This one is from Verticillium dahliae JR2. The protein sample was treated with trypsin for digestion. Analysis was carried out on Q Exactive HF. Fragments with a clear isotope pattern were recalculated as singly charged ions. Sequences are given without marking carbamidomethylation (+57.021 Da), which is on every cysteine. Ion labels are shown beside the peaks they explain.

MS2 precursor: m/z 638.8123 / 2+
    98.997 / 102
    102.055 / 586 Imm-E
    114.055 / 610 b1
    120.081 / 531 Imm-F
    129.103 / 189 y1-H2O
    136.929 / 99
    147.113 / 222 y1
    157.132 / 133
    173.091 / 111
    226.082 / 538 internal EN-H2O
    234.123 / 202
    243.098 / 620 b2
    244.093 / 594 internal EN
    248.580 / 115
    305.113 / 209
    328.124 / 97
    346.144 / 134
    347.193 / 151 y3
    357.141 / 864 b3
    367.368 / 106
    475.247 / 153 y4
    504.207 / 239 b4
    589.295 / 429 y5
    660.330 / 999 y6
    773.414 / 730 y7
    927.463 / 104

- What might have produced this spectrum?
    [+42.0106]-AENFLANQAEK (very high, 99%)

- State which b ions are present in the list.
  b1, b2, b3 and b4.

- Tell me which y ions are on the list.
  y1, y3, y4, y5, y6 and y7.

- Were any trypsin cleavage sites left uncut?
  The peptide contains none.